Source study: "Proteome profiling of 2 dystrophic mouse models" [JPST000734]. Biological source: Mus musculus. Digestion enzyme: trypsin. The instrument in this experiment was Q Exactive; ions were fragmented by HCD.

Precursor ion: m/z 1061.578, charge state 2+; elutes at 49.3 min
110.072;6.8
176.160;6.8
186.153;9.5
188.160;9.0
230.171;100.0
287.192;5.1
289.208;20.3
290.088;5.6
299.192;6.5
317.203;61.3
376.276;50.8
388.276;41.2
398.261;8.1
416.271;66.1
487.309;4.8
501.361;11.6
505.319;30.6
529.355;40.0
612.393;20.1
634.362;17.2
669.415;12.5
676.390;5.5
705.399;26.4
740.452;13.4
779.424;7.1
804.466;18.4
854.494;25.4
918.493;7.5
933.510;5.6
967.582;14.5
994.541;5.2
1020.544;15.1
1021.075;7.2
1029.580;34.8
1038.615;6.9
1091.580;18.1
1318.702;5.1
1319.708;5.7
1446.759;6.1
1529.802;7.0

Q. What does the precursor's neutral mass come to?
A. 2121.141 Da = 2 × (m/z − 1.00728).

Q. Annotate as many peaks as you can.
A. 376.28 y1 +K(+229.16), 505.32 y2 +E, 634.36 y3 +E, 705.40 y4 +A, 804.47 y5 +V, 933.51 y6 +E, 1020.54 y7 +S, 1091.58 y8 +A, 1446.76 y12, 317.20 b1 +(+229.16)-S, 416.27 b2 +V, 529.36 b3 +L, 676.39 b4 +M(+15.99), 918.49 b7 +GAN, 487.31 y2-H2O, 1529.80 y13-CH4SO, 398.26 b2-H2O, 612.39 b4-CH4SO, 669.42 b5-CH4SO, 740.45 b6-CH4SO, 854.49 b7-CH4SO, 967.58 b8-CH4SO, 1038.62 b9-CH4SO, 289.21 a1, 388.28 a2, 501.36 a3, 1029.58 p-CH4SO^2+, 230.17 intact tag

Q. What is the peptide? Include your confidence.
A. (+229.16)-SVLM(+15.99)GANIASEVAEEK(+229.16)
Est. probability: 0.99